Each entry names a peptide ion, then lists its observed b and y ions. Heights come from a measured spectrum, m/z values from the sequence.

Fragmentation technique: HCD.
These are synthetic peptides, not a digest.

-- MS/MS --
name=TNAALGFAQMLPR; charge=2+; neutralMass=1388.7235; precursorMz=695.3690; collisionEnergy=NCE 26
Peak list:
  (175.119, 1) = y1+
  (216.098, 19) = b2+
  (272.172, 24) = y2+
  (287.135, 32) = b3+
  (358.172, 30) = b4+
  (385.256, 8) = y3+
  (471.256, 12) = b5+
  (516.296, 5) = y4+
  (516.787, 1) = y9++
  (528.278, 2) = b6+
  (587.824, 1) = y11++
  (644.355, 10) = y5+
  (675.346, 3) = b7+
  (715.392, 21) = y6+
  (746.383, 1) = b8+
  (862.460, 18) = y7+
  (874.442, 1) = b9+
  (919.482, 100) = y8+
  (1005.482, 2) = b10+
  (1032.566, 40) = y9+
  (1103.603, 19) = y10+
  (1118.566, 1) = b11+
  (1174.640, 12) = y11+

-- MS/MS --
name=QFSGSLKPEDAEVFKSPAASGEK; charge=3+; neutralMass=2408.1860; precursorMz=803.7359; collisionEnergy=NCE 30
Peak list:
  (147.113, 18) = y1+
  (276.134, 16) = b2+
  (333.177, 8) = y3+
  (363.166, 11) = b3+
  (420.209, 14) = y4+
  (437.735, 13) = y9++
  (491.246, 9) = y5+
  (511.269, 19) = y10++
  (560.803, 17) = y11++
  (620.304, 6) = b6+
  (659.336, 73) = y7+
  (660.843, 21) = y13++
  (694.838, 9) = b13++
  (746.368, 100) = y8+
  (748.399, 25) = b7+
  (831.404, 65) = y16++
  (832.420, 19) = b15++
  (874.463, 44) = y9+
  (875.936, 11) = b16++
  (895.452, 24) = y17++
  (951.994, 12) = y18++
  (1021.531, 46) = y10+
  (1024.021, 9) = y20++
  (1067.526, 56) = b21++
  (1067.537, 56) = y21++
  (1141.071, 8) = y22++
  (1320.679, 9) = y13+

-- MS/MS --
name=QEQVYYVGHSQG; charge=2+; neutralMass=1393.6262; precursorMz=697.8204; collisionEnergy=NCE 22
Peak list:
  (204.098, 3) = y2+
  (258.108, 23) = b2+
  (291.130, 6) = y3+
  (374.175, 1) = y7++
  (386.167, 18) = b3+
  (428.189, 7) = y4+
  (455.706, 2) = y8++
  (485.210, 66) = y5+
  (505.241, 2) = y9++
  (552.759, 1) = b9++
  (569.270, 8) = y10++
  (584.279, 42) = y6+
  (596.275, 3) = b10++
  (633.791, 1) = y11++
  (648.299, 13) = b5+
  (660.304, 15) = b11++
  (747.342, 72) = y7+
  (811.362, 8) = b6+
  (910.405, 100) = y8+
  (967.452, 2) = b8+
  (1009.474, 28) = y9+
  (1104.511, 3) = b9+
  (1137.532, 22) = y10+
  (1191.543, 2) = b10+
  (1266.575, 2) = y11+

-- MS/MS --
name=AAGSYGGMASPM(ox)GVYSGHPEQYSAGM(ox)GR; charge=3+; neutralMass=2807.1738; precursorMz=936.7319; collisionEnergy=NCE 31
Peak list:
  (143.081, 39) = b2+
  (175.119, 15) = y1+
  (200.103, 28) = b3+
  (232.140, 12) = y2+
  (287.135, 44) = b4+
  (379.169, 10) = y7++
  (436.197, 22) = y4+
  (450.198, 10) = b5+
  (507.220, 11) = b6+
  (507.234, 11) = y5+
  (556.245, 14) = y10++
  (564.241, 16) = b7+
  (594.266, 21) = y6+
  (624.775, 4) = y11++
  (653.286, 14) = y12++
  (695.282, 8) = b8+
  (696.802, 6) = y13++
  (757.330, 18) = y7+
  (766.319, 6) = b9+
  (778.333, 28) = y14++
  (827.868, 5) = y15++
  (853.351, 6) = b10+
  (856.378, 21) = y16++
  (885.388, 14) = y8+
  (897.882, 7) = b19++
  (929.896, 7) = y17++
  (978.422, 76) = y18++
  (1014.431, 10) = y9+
  (1021.938, 30) = y19++
  (1057.457, 21) = y20++
  (1111.484, 100) = y10+
  (1151.481, 12) = b23++
  (1151.488, 12) = y22++
  (1248.543, 17) = y11+
  (1261.530, 7) = y24++
  (1305.564, 15) = y12+
  (1392.596, 15) = y13+
  (1555.659, 18) = y14+

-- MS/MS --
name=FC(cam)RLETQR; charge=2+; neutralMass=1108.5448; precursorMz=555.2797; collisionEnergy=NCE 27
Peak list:
  (175.119, 81) = y1+
  (303.178, 5) = y2+
  (308.106, 22) = b2+
  (401.730, 20) = y6++
  (404.225, 86) = y3+
  (464.207, 27) = b3+
  (468.224, 12) = b7++
  (481.745, 7) = y7++
  (533.268, 66) = y4+
  (577.292, 12) = b4+
  (646.352, 53) = y5+
  (706.334, 100) = b5+
  (807.382, 21) = b6+
  (935.440, 65) = b7+

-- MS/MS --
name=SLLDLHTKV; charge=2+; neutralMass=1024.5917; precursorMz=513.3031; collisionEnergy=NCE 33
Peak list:
  (118.086, 5) = y1+
  (201.123, 100) = b2+
  (242.648, 1) = y4++
  (246.181, 13) = y2+
  (299.190, 5) = y5++
  (314.207, 6) = b3+
  (347.229, 20) = y3+
  (356.703, 4) = y6++
  (413.245, 22) = y7++
  (429.234, 8) = b4+
  (454.764, 1) = b8++
  (469.787, 7) = y8++
  (484.288, 34) = y4+
  (542.318, 1) = b5+
  (597.372, 38) = y5+
  (679.377, 4) = b6+
  (712.399, 63) = y6+
  (780.425, 3) = b7+
  (825.483, 99) = y7+
  (908.520, 2) = b8+
  (938.567, 2) = y8+

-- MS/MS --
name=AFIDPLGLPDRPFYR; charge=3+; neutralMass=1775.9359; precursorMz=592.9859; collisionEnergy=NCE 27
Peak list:
  (175.119, 1) = y1+
  (219.113, 24) = b2+
  (332.197, 4) = b3+
  (369.706, 1) = y5++
  (447.224, 2) = b4+
  (475.746, 3) = y7++
  (532.288, 2) = y8++
  (560.799, 7) = y9++
  (582.303, 1) = y4+
  (617.341, 3) = y10++
  (657.361, 3) = b6+
  (665.867, 100) = y11++
  (723.380, 43) = y12++
  (738.405, 3) = y5+
  (779.922, 49) = y13++

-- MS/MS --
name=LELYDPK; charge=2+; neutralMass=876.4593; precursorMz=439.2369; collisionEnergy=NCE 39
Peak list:
  (147.113, 29) = y1+
  (243.134, 27) = b2+
  (244.166, 100) = y2+
  (356.218, 2) = b3+
  (359.193, 3) = y3+
  (522.256, 3) = y4+
  (635.340, 6) = y5+
  (764.383, 3) = y6+